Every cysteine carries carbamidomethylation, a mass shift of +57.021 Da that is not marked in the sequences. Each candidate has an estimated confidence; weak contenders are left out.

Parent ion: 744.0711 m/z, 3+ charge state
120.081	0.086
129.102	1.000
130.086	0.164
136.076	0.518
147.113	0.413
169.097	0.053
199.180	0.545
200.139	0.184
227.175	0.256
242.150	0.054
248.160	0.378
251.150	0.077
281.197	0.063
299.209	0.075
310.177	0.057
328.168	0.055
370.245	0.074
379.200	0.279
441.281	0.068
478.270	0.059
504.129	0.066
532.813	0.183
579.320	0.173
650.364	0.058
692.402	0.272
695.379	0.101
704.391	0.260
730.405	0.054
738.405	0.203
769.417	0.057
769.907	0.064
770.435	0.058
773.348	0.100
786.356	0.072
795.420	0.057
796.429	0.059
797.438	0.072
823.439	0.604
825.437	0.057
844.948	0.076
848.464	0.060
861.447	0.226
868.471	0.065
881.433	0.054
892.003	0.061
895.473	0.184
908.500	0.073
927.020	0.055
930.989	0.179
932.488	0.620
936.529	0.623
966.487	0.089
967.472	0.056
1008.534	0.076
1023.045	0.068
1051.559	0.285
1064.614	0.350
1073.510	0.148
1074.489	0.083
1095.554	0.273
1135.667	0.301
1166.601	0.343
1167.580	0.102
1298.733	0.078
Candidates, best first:
  KGLAATTSMAYAKLMLTVMTK (0.99)
Monoisotopic mass: 2229.1935 Da; Precursor mass error: -0.9 ppm; Bonds covered: 19 of 20; Source protein: Fanconi anemia group E protein (FANCE, Q9HB96); Species: Homo sapiens; Precursor neutral mass: 2229.191 Da; Residues the ladder does not order: T7-S8
Peak labels:
y_1-H2O 129.102
y_1-NH3 130.086
immonium Y 136.076
y_1 147.113
b_2-NH3 169.097
internal-AK 200.139
internal-GLA 242.150
y_2 248.160
b_3-H2O 281.197
b_3 299.209
b_4 370.245
y_3 379.200
b_5 441.281
y_4 478.270
y_9^2 532.813
y_5 579.320
y_6 692.402
b_14-H2O^2 695.379
b_14^2 704.391
b_8 730.405
prec-NH3^3 738.405
b_15^2 769.907
y_7 823.439
y_15^2 844.948
b_9 861.447
b_17-NH3^2 868.471
y_16^2 895.473
y_17^2 930.989
b_10 932.488
y_8 936.529
y_19^2 1023.045
y_20^2 1051.559
y_9 1064.614
b_11 1095.554
y_10 1135.667
b_12 1166.601
y_11 1298.733

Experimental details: Sample from Homo sapiens. Proteins were digested with trypsin. Fragment ions were generated by HCD.